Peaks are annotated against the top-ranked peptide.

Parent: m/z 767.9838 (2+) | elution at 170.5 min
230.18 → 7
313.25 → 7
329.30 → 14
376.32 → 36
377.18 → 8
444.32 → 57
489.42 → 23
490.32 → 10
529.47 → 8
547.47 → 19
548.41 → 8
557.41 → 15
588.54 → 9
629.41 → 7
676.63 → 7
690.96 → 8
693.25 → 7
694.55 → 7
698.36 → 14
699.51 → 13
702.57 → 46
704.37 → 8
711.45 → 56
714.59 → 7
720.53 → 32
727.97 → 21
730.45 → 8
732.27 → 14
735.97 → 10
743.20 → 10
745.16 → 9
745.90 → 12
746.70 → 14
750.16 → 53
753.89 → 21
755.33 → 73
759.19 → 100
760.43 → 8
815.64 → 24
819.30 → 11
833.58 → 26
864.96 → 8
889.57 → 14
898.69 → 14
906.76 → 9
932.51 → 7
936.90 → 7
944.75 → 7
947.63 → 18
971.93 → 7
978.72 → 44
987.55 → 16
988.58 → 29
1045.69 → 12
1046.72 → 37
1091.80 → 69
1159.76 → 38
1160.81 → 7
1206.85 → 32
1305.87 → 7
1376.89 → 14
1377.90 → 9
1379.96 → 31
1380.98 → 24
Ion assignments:
m/z 376.32: y1 +K(tmt)
m/z 489.42: y2 +L
m/z 588.54: y3 +V
m/z 702.57: y4 +N
m/z 815.64: y5 +L
m/z 978.72: y6 +Y
m/z 1091.80: y7 +I
m/z 1206.85: y8 +D
m/z 329.30: b1 +(tmt)-V
m/z 444.32: b2 +D
m/z 557.41: b3 +I
m/z 720.53: b4 +Y
m/z 833.58: b5 +L
m/z 947.63: b6 +N
m/z 1046.72: b7 +V
m/z 1159.76: b8 +L
m/z 529.47: a3
m/z 759.19: precursor-H2O++
m/z 377.18: y1 isotope
m/z 490.32: y2 isotope
m/z 1160.81: b8 isotope
Match: (tmt)-VDIYLNVLK(tmt) [0.99]
Modified residues: a TMT 6/10/11-plex tag on the N-terminus and a TMT 6/10/11-plex tag on K9
Elemental formula: C67[13C]8H125N13[15N]2O18
Calculated monoisotopic mass: 1533.9536 Da

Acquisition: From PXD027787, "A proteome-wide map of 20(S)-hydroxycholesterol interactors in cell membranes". Material from Mus musculus was analysed. The sample: strain: NIH3T3; material: cell lysate; extract: biotinylated 20(S)-hydroxycholesterol probe pulldown; method: TMT10plex labelling, real-time search. Digestion enzyme: trypsin. Note that fragmentation was by CID. Fragment m/z values are accurate only to about 0.5.